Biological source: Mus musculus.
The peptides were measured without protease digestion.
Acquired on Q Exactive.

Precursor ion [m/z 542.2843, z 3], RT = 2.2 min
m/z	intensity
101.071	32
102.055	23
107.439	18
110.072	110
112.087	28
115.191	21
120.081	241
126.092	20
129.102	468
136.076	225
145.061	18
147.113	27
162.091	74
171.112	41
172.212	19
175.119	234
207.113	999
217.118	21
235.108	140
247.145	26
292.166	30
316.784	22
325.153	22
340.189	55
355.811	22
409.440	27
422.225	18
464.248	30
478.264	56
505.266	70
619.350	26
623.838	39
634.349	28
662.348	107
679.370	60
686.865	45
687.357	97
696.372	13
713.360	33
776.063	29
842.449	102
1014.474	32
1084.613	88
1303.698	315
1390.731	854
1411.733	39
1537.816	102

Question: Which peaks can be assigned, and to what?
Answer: 175.119 is y1 +R, 679.370 is y6, 340.189 is y6++, 842.449 is y7 +Y, 478.264 is y8++ +I, 623.838 is y10++ +YK, 1303.698 is y11 +G, 1390.731 is y12 +S, 464.248 is y12+++, 1537.816 is y13 +F, 235.108 is b2 +SF, 662.348 is y6-NH3, 686.865 is y12-H2O++, 687.357 is y12-NH3++, 207.113 is a2, 145.061 is internal SG, 292.166 is internal YK, 505.266 is internal PGHGR, 110.072 is H immonium, 112.087 is R-NH3 immonium, 120.081 is F immonium, 136.076 is Y immonium

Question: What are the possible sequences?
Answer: SFSGYKIYPGHGRR (confidence 0.99)